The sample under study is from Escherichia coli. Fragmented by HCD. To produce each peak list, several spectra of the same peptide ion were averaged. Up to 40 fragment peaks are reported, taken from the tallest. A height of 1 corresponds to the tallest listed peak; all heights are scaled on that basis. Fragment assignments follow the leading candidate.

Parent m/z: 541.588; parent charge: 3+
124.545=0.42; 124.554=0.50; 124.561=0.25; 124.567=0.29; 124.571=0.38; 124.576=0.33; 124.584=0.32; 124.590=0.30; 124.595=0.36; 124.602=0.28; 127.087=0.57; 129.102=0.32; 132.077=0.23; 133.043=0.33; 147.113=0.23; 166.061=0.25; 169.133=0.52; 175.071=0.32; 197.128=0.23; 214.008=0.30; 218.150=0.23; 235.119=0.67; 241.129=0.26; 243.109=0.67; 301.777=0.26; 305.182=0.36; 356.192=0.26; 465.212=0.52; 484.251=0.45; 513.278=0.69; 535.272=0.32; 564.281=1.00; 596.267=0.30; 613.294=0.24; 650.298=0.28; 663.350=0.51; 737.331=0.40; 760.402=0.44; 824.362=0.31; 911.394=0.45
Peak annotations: 129.10 (y1-H2O); 147.11 (y1); 243.11 (b2); 356.19 (b3); 535.27 (y5); 596.27 (b6-NH3); 613.29 (b6); 650.30 (y6); 737.33 (y7); 824.36 (y8); 911.39 (y9)
Likeliest peptide: (cam)-GQIEGAVSSSDASTEK (0.99)
Modified residues: carbamidomethylation on the N-terminus; Formula: C64H107N19O30; Theoretical neutral mass: 1621.7431 Da; Intensity explained: 25%; Order taken from the database: G1-Q2, E4-A6, A12-E15